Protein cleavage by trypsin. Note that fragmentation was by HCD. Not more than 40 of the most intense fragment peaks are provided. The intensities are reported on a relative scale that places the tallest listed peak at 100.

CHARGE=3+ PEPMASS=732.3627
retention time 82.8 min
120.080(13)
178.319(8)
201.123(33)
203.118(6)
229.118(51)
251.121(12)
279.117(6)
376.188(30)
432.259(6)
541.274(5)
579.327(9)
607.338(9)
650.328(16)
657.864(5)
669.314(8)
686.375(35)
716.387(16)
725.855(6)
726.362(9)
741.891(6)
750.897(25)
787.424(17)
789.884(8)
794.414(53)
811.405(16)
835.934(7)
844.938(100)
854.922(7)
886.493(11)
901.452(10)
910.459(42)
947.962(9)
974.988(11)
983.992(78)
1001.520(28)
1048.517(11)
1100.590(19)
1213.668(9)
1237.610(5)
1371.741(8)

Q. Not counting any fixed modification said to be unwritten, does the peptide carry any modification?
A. No, none to report.

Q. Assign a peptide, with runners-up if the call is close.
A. VEFMTSEGTLVDVAHFSGLR (confidence 99%)

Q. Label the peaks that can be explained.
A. 844.938 y16++, 983.992 y18++, 794.414 y15++, 229.118 b2, 910.459 y17++, 686.375 y13++, 201.123 a2, 376.188 b3, 1001.520 y9, 750.897 y14++, 1100.590 y10, 787.424 y7, 716.387 y6, 120.080 imm. F, 251.121 internal FM-CO, 886.493 y8, 974.988 y18-H2O++, 1048.517 y19++, 901.452 y17-H2O++, 607.338 y11++, 1213.668 y11, 579.327 y5, 726.362 prec-H2O+++, 1371.741 y13, 835.934 y16-H2O++, 279.117 internal FM, 741.891 y14-H2O++, 432.259 y4, 657.864 y12++

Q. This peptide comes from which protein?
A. BY PROTMAP: gi|342319196|gb|EGU11146.1| 5-oxoprolinase [Rhodotorula glutinis ATCC 204091] (FGENESH: predicted gene_10.205, A0A0K3CLD3, Rhodotorula toruloides), residues 320 to 339 (other genes whose proteins hold it: 3).

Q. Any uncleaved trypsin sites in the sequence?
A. Missed sites: 0.

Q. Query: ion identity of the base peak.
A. The peak at m/z 844.938 belongs to y16++, i.e. the last 16 residues (TSEGTLVDVAHFSGLR), charge 2+.

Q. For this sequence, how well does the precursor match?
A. Against the calculated m/z of 732.3649, the error is -3.0 ppm.